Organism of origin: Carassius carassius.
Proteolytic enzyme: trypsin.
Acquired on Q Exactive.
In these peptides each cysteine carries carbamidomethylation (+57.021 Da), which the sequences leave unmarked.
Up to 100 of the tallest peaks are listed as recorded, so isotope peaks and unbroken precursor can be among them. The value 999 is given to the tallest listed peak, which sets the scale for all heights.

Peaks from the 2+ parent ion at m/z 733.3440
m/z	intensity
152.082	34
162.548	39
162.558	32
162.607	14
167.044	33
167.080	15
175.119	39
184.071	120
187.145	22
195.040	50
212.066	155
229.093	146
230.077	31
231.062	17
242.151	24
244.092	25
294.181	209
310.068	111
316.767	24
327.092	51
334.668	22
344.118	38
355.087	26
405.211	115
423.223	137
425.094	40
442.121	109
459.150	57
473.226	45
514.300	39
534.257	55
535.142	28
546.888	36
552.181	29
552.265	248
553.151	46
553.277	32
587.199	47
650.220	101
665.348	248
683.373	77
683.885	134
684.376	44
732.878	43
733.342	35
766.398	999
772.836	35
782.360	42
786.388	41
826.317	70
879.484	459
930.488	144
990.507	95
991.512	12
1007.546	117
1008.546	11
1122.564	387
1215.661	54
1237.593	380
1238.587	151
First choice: NNDDQITLEEFK
Posterior probability: 0.99
Chemical formula: C62H96N16O25
Monoisotopic mass: 1464.6733 Da
Share of listed intensity explained: 74%
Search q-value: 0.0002
Neutral mass: 1464.673 Da
Assignments: 212.066 -> b2-NH3+, 229.093 -> b2+, 230.077 -> int(ND), 231.062 -> int(DD), 242.151 -> int(QI), 244.092 -> int(DQ), 294.181 -> y2+, 327.092 -> b3-NH3+, 344.118 -> b3+, 405.211 -> y3-H2O+, 423.223 -> y3+, 442.121 -> b4-NH3+, 459.150 -> b4+, 473.226 -> int(TLEE), 534.257 -> y4-H2O+, 552.265 -> y4+, 553.277 -> y9-NH3++, 587.199 -> b5+, 665.348 -> y5+, 733.342 -> p++, 766.398 -> y6+, 879.484 -> y7+, 990.507 -> y8-NH3+, 991.512 -> y8-NH3+ iso1, 1007.546 -> y8+, 1008.546 -> y8+ iso1, 1122.564 -> y9+, 1237.593 -> y10+, 1238.587 -> y10+ iso1